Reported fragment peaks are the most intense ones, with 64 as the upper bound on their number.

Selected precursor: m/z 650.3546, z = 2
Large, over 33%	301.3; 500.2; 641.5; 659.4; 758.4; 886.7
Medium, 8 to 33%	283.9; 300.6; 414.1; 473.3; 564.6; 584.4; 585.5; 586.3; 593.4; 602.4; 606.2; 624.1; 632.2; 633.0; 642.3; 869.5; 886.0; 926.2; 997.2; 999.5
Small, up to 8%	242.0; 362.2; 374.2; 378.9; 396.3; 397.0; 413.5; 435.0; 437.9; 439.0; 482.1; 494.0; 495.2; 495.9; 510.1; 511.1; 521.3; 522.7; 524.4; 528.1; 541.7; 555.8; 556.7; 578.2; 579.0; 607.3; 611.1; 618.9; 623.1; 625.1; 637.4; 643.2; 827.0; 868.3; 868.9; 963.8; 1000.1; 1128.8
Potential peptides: {"NGEIQVGEVAKR": "99%"}
PTMs: none | Elemental formula: C54H94N18O19 | Bonds covered: 9 of 11 | Protein: Chaperone protein DnaK (dnaK, A0A2T5ILN3) | Protein's organism: Trichococcus patagoniensis | Measured neutral mass: 1298.695 Da
Fragment assignments:
mz,ion
283.9,b3-NH3+
301.3,b3+
374.2,y3+
396.3,b4-H2O+
397.0,b4-NH3+
414.1,b4+
473.3,y4+
500.2,y9++
584.4,y5-H2O+ or y11-H2O++
593.4,y11++
602.4,y5+
641.5,precursor-H2O++
659.4,y6+
758.4,y7+
869.5,y8-NH3+
886.7,y8+
926.2,b9+
999.5,y9+
1128.8,y10+

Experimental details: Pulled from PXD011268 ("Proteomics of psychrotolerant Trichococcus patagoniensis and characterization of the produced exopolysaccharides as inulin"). The analysed material came from Trichococcus patagoniensis. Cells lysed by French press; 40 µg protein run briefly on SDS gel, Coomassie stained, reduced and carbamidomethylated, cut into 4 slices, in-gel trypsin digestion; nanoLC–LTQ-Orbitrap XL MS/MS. Experimental condition: strain: DSM 18806T; material: cells; treatment: growth at 30 °C; extract: French press lysate, in-gel tryptic digest; fraction: gel slice d. Enzymatic digestion was performed using trypsin. Fragmentation by CID. Fragments were measured at unit resolution, so match them within 0.5 m/z.